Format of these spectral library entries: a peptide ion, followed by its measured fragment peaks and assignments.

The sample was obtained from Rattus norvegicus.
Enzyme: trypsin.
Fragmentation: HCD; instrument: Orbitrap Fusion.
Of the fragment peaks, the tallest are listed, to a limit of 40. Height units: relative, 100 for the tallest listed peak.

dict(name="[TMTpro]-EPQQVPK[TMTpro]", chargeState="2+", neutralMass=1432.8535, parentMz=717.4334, x=np.array([173.501, 226.118, 230.170, 232.177, 233.180, 277.197, 305.214, 319.193, 329.178, 347.188, 354.177, 364.251, 388.288, 392.246, 406.262, 434.257, 451.320, 453.245, 471.294, 472.293, 474.300, 475.310, 524.282, 548.372, 552.277, 570.287, 647.441, 659.368, 667.390, 684.405, 685.406, 699.344, 759.432, 787.426, 858.500, 886.494, 1000.610, 1209.669, 1212.682, 1213.686]), int=np.array([8, 13, 39, 7, 14, 5, 36, 8, 20, 10, 23, 11, 4, 45, 15, 71, 17, 9, 6, 14, 6, 6, 9, 100, 17, 25, 9, 8, 36, 6, 28, 6, 4, 20, 8, 23, 16, 5, 4, 6]), annotation=["", "", "", "", "", "", "whole tag", "", "", "", "int(PQQ)", "", "", "", "a1", "b1", "y1", "int(PQQV)", "", "", "", "", "", "y2", "", "", "y3", "b3", "", "", "", "", "a4", "b4", "a5", "b5", "y6", "", "", ""])
Confidence: 95%

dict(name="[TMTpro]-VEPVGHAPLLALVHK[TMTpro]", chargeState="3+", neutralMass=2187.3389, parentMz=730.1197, x=np.array([120.081, 136.076, 156.077, 167.093, 173.501, 175.119, 230.170, 233.181, 241.155, 294.693, 305.215, 323.225, 324.229, 356.182, 388.288, 395.265, 404.283, 418.299, 448.270, 451.320, 462.267, 493.295, 497.786, 522.357, 533.326, 546.312, 588.379, 602.854, 659.397, 687.448, 694.914, 721.440, 786.468, 862.409, 869.468, 871.567, 923.526, 994.563, 1299.743, 1304.764]), int=np.array([14, 11, 13, 12, 51, 19, 35, 10, 16, 15, 43, 15, 16, 24, 13, 16, 15, 14, 27, 100, 38, 19, 46, 13, 28, 10, 56, 22, 13, 18, 15, 23, 36, 39, 14, 12, 12, 10, 10, 15]), annotation=["", "", "", "", "", "", "", "", "", "y2^2", "whole tag", "", "int(PLL)", "", "", "int(APLL)", "b1", "", "", "y1", "b6^2", "", "b7^2", "", "b2", "b8^2", "y2", "b9^2", "b10^2", "y3", "b11^2", "", "b5", "", "", "y5", "b6", "b7", "", ""])
Confidence: 99%

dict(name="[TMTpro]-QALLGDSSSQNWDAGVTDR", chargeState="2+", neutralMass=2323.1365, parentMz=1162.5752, x=np.array([158.092, 173.498, 175.119, 230.170, 233.180, 305.214, 374.167, 391.193, 405.278, 433.273, 434.257, 451.320, 476.315, 504.310, 547.284, 563.300, 564.403, 589.399, 617.394, 618.320, 665.451, 730.478, 733.347, 778.536, 866.406, 871.504, 872.005, 902.527, 919.427, 947.465, 965.475, 989.559, 1033.470, 1078.557, 1154.065, 1248.562, 1422.625, 1587.883, 1594.675, 1743.003]), int=np.array([6, 16, 44, 22, 9, 20, 8, 6, 15, 59, 8, 25, 14, 56, 12, 8, 6, 10, 53, 100, 11, 24, 8, 7, 11, 7, 69, 16, 5, 6, 9, 6, 7, 8, 6, 5, 28, 7, 12, 14]), annotation=["y1-NH3", "", "y1", "", "", "whole tag", "y3-NH3", "y3", "a1", "b1", "", "", "a2", "b2", "y5", "", "", "a3", "b3", "y6", "", "b4", "y7", "", "", "", "", "b6", "y8", "", "", "b7", "y9", "", "precursor-NH3^2", "y11", "y13", "", "y15", ""])
Confidence: 99%

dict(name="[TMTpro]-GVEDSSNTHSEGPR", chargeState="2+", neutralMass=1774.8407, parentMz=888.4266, x=np.array([173.500, 175.119, 230.170, 233.180, 255.145, 305.214, 312.167, 329.193, 362.236, 433.309, 458.236, 461.304, 545.268, 590.347, 651.310, 682.326, 705.373, 784.377, 858.913, 879.922, 985.451, 1054.469, 1071.480, 1072.483, 1186.508, 1187.511, 1316.553, 1415.622, 1472.644, 1547.686, 1598.695, 1601.701, 1602.709, 1603.710, 1604.710, 1615.713, 1616.713, 1619.724, 1620.730, 1621.732]), int=np.array([13, 16, 26, 8, 7, 12, 10, 100, 33, 13, 8, 18, 14, 10, 7, 16, 33, 7, 9, 25, 8, 8, 44, 78, 10, 18, 13, 8, 10, 12, 12, 10, 12, 14, 18, 34, 65, 51, 61, 74]), annotation=["", "y1", "", "", "y2-NH3", "whole tag", "y3-NH3", "y3", "b1", "a2", "y4", "b2", "y5", "b3", "", "y6", "b4", "", "", "precursor-NH3^2", "", "", "y10", "", "y11", "", "", "", "", "", "", "", "", "", "", "", "", "", "", ""])
Confidence: 99%

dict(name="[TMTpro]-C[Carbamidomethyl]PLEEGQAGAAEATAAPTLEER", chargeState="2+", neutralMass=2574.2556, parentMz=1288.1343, x=np.array([173.498, 175.119, 230.170, 233.180, 248.194, 304.161, 305.214, 340.186, 374.235, 427.298, 433.204, 437.250, 465.245, 647.386, 675.381, 744.388, 804.423, 815.425, 886.463, 912.476, 933.464, 987.510, 988.511, 990.487, 1014.542, 1058.547, 1118.545, 1187.587, 1258.626, 1259.630, 1279.628, 1329.661, 1330.665, 1386.684, 1387.685, 1457.720, 1458.724, 1642.804, 1643.805, 1901.887]), int=np.array([13, 20, 14, 5, 6, 22, 18, 6, 16, 6, 5, 37, 100, 12, 17, 27, 20, 13, 9, 6, 11, 6, 6, 5, 15, 14, 7, 6, 6, 6, 6, 4, 4, 8, 8, 7, 8, 4, 11, 5]), annotation=["", "y1", "", "", "", "y2", "whole tag", "int(PLE)", "", "", "y3", "a1", "b1", "a3", "b3", "y6", "b4", "y7", "y8", "", "b5", "y9", "y9+i", "b6", "", "y10", "b7", "y11", "y12", "y12+i", "precursor-NH3^2", "y13", "y13+i", "y14", "y14+i", "y15", "y15+i", "y17", "", ""])
Confidence: 99%

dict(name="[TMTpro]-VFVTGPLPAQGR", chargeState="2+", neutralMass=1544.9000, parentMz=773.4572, x=np.array([173.497, 173.502, 175.119, 230.170, 232.140, 233.180, 297.156, 305.215, 341.219, 376.288, 404.283, 451.320, 468.257, 511.262, 528.288, 551.351, 650.419, 738.425, 751.468, 795.449, 796.450, 808.488, 809.491, 896.496, 897.497, 995.565, 996.566, 1019.629, 1142.632, 1143.634, 1242.703, 1317.746, 1368.745, 1372.759, 1374.767, 1385.771, 1386.773, 1389.786, 1391.792, 1392.791]), int=np.array([17, 17, 14, 19, 9, 7, 13, 27, 6, 28, 68, 16, 9, 22, 18, 24, 13, 8, 7, 10, 13, 8, 10, 16, 20, 6, 19, 12, 11, 51, 6, 9, 9, 7, 9, 42, 100, 49, 49, 63]), annotation=["", "", "y1", "", "y2", "", "int(PAQ)", "whole tag", "", "a1", "b1", "", "", "y5-NH3", "y5", "b2", "b3", "y7", "b4", "y8", "", "b5", "", "y9", "", "y10", "", "", "y11", "", "", "", "", "", "", "", "", "", "", ""])
Confidence: 99%